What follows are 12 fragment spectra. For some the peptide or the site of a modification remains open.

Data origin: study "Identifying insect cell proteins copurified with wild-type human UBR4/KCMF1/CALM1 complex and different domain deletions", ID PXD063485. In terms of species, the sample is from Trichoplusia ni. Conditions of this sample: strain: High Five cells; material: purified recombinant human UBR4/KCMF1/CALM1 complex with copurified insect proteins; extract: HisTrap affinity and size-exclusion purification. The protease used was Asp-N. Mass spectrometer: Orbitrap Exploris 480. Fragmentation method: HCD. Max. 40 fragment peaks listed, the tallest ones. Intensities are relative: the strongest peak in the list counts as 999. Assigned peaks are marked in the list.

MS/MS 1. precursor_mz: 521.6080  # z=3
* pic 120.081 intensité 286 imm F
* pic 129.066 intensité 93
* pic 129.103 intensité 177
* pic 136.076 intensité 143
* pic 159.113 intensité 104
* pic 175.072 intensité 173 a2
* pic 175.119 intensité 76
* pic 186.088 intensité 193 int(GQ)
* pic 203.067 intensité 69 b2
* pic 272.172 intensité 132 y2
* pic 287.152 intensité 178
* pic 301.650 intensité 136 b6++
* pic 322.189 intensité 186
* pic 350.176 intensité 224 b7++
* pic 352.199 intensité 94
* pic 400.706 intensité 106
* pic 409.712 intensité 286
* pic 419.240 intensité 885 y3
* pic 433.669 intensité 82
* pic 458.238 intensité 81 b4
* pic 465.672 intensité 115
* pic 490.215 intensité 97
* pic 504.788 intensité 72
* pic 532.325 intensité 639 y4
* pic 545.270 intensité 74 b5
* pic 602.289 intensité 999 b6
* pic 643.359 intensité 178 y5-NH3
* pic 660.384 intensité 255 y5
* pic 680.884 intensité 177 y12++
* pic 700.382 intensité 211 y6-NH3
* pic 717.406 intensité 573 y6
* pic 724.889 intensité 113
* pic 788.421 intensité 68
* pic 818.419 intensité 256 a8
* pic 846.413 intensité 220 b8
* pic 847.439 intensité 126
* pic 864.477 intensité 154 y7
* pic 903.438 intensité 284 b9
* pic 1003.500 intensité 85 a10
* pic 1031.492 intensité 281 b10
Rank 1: DSVRSGPFGQIFRP
Match probability: 0.75
Other possibilities: DSVRSGPFGQLFRP, probability 0.25

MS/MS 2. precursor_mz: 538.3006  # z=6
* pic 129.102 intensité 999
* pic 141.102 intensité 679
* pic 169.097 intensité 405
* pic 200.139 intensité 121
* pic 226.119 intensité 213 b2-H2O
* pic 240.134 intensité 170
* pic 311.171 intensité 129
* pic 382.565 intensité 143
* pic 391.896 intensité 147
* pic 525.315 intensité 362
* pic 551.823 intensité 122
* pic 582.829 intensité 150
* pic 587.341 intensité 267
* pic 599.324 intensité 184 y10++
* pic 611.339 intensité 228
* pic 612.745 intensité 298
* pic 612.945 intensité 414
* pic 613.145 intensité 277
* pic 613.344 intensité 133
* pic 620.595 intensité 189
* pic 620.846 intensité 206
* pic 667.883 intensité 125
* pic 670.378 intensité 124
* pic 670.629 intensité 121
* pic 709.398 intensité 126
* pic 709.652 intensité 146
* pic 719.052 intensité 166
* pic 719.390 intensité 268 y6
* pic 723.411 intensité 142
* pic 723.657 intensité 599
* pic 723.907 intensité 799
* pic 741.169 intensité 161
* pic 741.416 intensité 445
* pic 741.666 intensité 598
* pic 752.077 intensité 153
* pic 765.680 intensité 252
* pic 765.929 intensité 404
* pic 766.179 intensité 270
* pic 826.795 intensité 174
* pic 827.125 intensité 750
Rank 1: DKC[Carbamidomethyl]PKC[Carbamidomethyl]KGKKVLNETKILEVHVEKGMR
Match probability: 0.60
Other possibilities: none

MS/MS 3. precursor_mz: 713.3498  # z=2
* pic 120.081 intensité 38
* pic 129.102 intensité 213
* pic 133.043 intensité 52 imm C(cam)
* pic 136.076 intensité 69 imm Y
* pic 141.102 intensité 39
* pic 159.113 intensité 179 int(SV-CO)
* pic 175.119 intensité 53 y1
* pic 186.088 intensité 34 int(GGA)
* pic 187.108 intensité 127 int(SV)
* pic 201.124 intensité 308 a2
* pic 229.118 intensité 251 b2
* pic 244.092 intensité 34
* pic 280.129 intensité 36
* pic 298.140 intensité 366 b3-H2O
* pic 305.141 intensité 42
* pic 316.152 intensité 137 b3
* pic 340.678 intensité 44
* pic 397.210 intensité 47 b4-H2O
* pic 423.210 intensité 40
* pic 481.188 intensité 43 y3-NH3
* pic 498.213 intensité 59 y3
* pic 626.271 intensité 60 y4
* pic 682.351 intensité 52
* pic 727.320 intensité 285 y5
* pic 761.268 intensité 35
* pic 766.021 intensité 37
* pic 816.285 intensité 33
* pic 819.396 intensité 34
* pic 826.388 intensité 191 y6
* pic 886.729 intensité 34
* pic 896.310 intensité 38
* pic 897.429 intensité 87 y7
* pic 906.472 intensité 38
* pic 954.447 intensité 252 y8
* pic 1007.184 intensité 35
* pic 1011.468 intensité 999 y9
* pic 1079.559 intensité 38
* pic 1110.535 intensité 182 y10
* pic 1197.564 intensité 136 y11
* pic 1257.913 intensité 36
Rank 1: DLSVGGAVTQC[Carbamidomethyl]YR
Match probability: 0.90
Other possibilities: none

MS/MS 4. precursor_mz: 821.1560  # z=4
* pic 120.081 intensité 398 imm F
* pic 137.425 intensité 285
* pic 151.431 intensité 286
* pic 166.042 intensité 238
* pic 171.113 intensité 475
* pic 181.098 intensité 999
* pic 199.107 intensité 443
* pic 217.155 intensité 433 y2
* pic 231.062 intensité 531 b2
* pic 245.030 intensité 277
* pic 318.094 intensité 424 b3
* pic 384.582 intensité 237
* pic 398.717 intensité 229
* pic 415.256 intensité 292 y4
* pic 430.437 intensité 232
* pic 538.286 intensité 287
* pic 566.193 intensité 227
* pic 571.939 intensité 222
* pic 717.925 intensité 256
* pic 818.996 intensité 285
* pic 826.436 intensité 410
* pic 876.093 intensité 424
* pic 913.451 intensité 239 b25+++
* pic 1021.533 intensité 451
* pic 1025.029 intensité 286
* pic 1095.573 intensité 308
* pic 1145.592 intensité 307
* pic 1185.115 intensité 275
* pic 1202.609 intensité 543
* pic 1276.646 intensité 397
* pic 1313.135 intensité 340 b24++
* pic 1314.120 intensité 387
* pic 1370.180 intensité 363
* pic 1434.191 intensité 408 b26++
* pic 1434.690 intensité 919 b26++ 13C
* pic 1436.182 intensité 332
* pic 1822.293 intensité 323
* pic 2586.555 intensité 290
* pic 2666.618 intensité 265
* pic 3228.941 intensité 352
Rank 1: DDSFNTFFSETGAGKHVPRAVFVDLEPTVV
Match probability: 0.60
Other possibilities: none

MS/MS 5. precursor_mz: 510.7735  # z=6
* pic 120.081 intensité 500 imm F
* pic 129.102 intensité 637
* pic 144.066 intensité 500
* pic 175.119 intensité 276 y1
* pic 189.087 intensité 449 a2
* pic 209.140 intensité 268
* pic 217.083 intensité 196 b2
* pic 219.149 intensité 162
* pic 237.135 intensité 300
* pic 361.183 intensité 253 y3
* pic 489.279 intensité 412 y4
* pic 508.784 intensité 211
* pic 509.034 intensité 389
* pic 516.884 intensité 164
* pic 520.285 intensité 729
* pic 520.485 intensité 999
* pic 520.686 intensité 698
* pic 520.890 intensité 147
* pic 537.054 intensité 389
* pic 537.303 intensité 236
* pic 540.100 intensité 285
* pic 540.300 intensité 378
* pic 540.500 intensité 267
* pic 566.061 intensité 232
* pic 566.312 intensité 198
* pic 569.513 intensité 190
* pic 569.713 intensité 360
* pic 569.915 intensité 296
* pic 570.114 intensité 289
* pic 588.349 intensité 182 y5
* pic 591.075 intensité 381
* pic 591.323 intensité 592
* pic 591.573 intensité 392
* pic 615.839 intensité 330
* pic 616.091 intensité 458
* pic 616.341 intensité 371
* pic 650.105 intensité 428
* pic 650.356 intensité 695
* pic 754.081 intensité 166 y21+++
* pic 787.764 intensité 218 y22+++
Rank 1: DTFVHVTDLSGRETIARVTGGMKVKADR
Match probability: 0.90
Other possibilities: none

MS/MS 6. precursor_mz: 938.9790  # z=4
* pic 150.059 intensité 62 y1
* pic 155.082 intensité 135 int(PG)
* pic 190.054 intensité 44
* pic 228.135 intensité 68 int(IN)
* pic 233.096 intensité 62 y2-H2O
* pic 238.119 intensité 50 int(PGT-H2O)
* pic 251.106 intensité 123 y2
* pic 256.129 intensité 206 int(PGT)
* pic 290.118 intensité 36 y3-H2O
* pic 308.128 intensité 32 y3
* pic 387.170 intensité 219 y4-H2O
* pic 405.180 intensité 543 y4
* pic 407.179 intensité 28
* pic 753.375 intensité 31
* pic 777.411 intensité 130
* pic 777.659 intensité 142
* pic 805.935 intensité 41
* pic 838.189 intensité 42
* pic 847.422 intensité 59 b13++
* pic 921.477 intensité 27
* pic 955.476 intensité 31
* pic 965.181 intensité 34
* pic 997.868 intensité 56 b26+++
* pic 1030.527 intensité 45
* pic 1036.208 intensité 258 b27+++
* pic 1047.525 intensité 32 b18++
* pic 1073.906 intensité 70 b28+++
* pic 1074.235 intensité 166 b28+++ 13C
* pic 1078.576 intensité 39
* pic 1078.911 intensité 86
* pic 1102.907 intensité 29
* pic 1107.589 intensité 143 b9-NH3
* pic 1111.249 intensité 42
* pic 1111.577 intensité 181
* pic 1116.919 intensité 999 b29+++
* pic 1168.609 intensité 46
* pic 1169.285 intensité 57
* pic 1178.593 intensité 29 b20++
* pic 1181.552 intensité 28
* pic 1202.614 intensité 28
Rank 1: DLQRERINVYYNEASGGKYVPRAVLVDLEPGTM
Match probability: 0.90
Other possibilities: none

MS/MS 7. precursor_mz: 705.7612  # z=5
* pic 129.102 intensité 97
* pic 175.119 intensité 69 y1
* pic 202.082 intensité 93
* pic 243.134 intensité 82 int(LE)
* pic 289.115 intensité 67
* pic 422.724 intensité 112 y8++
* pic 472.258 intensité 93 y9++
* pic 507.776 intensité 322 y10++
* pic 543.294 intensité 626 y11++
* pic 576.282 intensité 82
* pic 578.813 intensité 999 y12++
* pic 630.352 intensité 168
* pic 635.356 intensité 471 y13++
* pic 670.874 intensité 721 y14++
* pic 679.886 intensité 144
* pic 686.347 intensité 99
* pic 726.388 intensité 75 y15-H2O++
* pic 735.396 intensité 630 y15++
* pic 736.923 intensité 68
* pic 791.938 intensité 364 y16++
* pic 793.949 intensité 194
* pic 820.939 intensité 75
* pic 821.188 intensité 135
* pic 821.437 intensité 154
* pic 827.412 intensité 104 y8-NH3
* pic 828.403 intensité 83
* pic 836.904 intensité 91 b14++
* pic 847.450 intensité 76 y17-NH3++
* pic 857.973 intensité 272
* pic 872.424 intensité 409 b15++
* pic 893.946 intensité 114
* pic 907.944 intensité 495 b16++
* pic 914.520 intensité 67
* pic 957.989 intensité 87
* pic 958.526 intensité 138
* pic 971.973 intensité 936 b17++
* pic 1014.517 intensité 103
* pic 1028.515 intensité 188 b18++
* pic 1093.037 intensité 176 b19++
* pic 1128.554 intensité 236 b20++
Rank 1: DETVRAWQSERVQSAAQLEALAAAVGEAGRAQR
Match probability: 0.90
Other possibilities: none

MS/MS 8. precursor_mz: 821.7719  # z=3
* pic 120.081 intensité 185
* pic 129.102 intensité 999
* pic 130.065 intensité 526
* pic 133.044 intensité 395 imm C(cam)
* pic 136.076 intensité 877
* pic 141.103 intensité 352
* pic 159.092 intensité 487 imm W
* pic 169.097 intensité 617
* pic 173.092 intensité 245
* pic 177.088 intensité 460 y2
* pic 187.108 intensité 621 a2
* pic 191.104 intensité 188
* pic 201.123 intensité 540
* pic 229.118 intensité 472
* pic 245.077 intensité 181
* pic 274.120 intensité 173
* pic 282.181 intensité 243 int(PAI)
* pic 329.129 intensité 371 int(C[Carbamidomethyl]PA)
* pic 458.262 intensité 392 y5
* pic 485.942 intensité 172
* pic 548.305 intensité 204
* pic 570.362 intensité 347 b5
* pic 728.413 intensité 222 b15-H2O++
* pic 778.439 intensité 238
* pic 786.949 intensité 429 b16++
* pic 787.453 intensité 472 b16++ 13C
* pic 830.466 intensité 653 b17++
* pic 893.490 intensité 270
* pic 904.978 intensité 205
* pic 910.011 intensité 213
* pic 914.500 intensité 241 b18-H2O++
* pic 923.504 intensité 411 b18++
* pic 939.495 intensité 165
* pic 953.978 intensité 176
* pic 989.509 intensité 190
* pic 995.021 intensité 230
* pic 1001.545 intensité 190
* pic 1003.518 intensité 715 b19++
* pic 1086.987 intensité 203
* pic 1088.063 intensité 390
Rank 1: DVKKVPGAHAIGVNSVSWC[Carbamidomethyl]PAISA
Match probability: 0.90
Other possibilities: none

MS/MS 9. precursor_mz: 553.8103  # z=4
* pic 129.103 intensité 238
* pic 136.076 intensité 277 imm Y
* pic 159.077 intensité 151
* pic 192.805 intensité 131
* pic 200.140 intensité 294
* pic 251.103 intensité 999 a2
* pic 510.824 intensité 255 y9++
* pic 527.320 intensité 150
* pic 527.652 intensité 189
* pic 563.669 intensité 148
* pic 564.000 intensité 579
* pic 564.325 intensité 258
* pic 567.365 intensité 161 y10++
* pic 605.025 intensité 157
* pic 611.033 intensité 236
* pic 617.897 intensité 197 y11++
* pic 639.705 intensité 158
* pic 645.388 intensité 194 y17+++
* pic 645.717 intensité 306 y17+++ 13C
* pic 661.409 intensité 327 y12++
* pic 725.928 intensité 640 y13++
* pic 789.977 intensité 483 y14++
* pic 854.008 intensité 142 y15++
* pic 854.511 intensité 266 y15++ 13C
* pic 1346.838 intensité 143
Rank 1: DYNIQKESTLHLVLRLRGG
Match probability: 0.90
Other possibilities: none

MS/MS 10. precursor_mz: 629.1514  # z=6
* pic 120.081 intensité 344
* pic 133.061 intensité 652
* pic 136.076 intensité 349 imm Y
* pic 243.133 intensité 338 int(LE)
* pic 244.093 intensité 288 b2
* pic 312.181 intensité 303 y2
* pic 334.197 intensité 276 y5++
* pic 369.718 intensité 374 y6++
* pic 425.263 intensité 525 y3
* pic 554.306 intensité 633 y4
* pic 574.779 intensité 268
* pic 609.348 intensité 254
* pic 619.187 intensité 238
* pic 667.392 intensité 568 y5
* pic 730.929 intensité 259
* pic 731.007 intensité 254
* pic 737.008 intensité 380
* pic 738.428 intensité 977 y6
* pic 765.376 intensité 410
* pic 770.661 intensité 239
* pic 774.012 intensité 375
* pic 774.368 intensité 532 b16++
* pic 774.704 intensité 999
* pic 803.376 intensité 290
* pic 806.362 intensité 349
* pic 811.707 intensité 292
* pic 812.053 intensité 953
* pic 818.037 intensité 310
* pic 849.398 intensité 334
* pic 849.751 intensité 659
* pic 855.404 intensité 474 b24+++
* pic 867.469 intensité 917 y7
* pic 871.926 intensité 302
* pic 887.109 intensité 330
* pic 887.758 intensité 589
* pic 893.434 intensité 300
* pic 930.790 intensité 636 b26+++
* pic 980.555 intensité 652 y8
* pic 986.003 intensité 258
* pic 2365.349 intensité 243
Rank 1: DQYRMGAGGGGGARGREWTEQETLLLLEALELHR
Match probability: 0.90
Other possibilities: none

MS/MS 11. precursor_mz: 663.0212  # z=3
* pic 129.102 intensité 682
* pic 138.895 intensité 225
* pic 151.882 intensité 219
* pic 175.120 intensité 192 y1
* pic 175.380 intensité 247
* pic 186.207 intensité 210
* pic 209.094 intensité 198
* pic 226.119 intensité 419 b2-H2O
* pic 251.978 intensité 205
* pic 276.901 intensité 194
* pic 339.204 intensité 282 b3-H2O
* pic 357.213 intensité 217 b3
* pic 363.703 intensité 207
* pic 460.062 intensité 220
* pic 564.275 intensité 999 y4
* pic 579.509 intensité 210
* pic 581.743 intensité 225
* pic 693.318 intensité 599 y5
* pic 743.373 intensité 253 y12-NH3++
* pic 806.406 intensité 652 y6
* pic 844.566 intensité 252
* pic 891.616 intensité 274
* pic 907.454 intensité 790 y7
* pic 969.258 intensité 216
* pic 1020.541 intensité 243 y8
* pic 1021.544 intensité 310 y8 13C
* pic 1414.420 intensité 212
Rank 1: DKLKPQEQLTLEPYER
Match probability: 0.90
Other possibilities: none

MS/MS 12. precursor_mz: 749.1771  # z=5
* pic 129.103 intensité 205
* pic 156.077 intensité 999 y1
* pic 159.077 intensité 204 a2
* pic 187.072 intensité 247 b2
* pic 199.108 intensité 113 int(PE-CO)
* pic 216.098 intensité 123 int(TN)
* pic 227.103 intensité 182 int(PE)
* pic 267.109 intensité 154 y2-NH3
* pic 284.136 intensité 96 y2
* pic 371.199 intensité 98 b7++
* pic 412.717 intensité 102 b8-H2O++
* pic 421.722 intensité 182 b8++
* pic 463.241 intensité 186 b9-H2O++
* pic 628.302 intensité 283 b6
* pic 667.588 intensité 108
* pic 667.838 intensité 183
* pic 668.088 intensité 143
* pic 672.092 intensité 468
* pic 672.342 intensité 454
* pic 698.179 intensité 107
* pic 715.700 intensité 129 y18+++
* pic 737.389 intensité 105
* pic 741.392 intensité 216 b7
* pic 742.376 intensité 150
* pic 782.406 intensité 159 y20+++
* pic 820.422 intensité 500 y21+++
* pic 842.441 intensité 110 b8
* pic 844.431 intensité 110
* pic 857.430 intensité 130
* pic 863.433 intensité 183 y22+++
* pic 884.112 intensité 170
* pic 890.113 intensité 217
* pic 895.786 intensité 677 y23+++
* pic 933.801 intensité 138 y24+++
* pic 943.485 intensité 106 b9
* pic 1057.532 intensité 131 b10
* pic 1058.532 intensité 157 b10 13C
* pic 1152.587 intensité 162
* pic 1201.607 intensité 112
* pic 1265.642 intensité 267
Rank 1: DAAKNQLTTNPENTVFDAKRLIGREWSDSTVQH
Match probability: 0.90
Other possibilities: none